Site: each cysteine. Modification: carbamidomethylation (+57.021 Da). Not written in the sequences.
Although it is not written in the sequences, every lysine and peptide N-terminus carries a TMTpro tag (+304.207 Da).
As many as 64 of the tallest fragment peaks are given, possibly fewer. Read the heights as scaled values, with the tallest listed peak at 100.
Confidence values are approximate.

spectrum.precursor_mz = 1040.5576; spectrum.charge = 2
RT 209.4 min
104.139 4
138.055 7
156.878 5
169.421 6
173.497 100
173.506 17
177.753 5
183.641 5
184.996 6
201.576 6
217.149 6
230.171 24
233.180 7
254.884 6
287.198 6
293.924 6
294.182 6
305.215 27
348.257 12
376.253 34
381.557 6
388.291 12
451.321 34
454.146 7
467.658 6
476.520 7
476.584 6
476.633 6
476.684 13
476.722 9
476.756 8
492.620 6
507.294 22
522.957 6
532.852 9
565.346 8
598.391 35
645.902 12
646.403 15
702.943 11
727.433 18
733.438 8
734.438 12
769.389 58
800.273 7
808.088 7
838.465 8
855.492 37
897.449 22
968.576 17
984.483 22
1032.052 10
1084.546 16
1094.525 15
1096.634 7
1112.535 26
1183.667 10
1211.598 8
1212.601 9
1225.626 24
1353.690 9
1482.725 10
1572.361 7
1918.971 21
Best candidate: AMFDQSQIQEFK - 0.99
Intensity explained: 52% | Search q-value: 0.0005 | Measured neutral mass: 2079.101 Da
Identified fragments: whole tag 305.215, a1 348.257, b1 376.253, y1 451.321, b2 507.294, y2 598.391, y3 727.433, b4 769.389, y4-NH3 838.465, y4 855.492, b5 897.449, y5 968.576, b6 984.483, precursor-NH3^2 1032.052, a7 1084.546, b7-H2O 1094.525, y6 1096.634, b7 1112.535, y7 1183.667, b8 1225.626, b9 1353.690, b10 1482.725

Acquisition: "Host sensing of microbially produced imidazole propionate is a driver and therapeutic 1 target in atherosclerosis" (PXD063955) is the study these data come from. Sample: Mus musculus. The proteins had been digested by trypsin. The instrument was Orbitrap Fusion, and the fragmentation method was HCD.